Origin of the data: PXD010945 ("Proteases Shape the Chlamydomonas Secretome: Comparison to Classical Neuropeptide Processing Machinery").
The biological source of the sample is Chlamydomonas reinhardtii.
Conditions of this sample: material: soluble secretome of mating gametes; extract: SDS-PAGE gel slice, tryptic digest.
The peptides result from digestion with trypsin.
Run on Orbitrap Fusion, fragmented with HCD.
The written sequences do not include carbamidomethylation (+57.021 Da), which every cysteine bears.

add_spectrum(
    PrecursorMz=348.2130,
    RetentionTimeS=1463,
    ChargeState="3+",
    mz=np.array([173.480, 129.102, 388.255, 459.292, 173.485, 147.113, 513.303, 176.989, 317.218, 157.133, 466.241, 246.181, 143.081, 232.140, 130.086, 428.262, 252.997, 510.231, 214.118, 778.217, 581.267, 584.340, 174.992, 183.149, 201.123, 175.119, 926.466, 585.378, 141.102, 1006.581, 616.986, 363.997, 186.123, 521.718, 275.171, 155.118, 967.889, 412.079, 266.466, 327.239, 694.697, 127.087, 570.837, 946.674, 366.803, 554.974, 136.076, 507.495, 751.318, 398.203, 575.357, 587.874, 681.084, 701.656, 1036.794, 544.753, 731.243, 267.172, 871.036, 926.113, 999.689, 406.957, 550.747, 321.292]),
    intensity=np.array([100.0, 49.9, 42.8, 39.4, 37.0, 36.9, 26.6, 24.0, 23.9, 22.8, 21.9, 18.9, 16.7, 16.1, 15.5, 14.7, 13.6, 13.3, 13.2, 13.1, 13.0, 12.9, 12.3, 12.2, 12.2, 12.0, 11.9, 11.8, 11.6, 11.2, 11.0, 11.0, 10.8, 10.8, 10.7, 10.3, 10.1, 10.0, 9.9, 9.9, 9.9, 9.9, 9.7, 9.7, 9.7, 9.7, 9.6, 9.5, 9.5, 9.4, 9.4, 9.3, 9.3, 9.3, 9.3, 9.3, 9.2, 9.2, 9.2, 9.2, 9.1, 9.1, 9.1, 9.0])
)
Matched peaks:
147.11  y1
246.18  y2
317.22  y3
388.26  y4
459.29  y5
327.24  b3
513.30  b5
584.34  b6
129.10  y1-H2O
130.09  y1-NH3
155.12  b3-H2O^2
214.12  internal-AAA
Sequence: KVVEGAAAAVK
Reliability: 99%
Calculated monoisotopic mass: 1041.6182 Da
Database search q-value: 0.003
Protein match: TROVE domain-containing protein (CHLRE_17g726850v5, A0A2K3CQP7)
Position in protein: 288-298
Organism: Chlamydomonas reinhardtii
Residues the ladder does not order: K1-V3, E4-G5